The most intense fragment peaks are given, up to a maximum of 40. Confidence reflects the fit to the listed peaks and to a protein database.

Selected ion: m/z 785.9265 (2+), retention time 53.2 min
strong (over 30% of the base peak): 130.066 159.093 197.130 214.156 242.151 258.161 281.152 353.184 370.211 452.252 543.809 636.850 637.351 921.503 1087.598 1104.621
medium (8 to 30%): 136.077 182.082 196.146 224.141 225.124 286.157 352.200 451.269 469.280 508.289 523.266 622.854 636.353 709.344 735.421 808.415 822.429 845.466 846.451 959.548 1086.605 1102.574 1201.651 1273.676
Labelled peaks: 182.08: y1 +Y, 281.15: y2 +V, 1102.57: y9, 1201.65: y10 +V, 242.15: b2 +QI, 370.21: b3 +Q, 469.28: b4 +V, 1104.62: b10, 224.14: b2-H2O, 225.12: b2-NH3, 352.20: b3-H2O, 353.18: b3-NH3, 451.27: b4-H2O, 452.25: b4-NH3, 845.47: b8-H2O, 846.45: b8-NH3, 1086.61: b10-H2O, 1087.60: b10-NH3, 543.81: b10-H2O^2, 1273.68: b11-NH3, 636.85: b11-H2O^2, 214.16: a2, 258.16: internal-WV-CO, 286.16: internal-WV, 136.08: imm(Y), 159.09: imm(W), 637.35: b11-H2O^2+i
Top candidate: QIQVLSGHLQWVY, very strong, 99%
Modifications: none | Molecular formula: C74H111N19O19 | Precursor error: +5.1 ppm | Matched intensity: 77% | Species: Homo sapiens | Neutral mass: 1569.838 Da

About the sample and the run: Species of origin: Homo sapiens. MS/MS fragmentation: HCD.